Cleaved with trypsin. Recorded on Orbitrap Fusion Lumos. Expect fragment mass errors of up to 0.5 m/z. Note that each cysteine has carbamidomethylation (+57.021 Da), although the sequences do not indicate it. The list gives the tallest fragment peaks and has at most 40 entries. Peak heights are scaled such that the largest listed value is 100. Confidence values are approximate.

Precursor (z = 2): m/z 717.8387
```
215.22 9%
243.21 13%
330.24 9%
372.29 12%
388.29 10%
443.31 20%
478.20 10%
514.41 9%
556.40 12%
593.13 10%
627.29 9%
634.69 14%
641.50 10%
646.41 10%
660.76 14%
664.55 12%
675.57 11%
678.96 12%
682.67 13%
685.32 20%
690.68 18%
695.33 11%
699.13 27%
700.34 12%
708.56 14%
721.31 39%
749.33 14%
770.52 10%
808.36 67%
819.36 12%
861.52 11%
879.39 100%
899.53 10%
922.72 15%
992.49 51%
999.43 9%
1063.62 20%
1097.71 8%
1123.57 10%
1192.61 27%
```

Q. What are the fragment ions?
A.
478.20 → y(4)+
721.31 → y(7)+
808.36 → y(8)+
879.39 → y(9)+
992.49 → y(10)+
1063.62 → y(11)+
1192.61 → y(12)+
243.21 → b(2)+
372.29 → b(3)+
443.31 → b(4)+
556.40 → b(5)+
627.29 → b(6)+
646.41 → y(6)-H2O+
215.22 → a(2)+

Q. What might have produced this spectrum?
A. LEEALASGADSSER
Match probability: 99%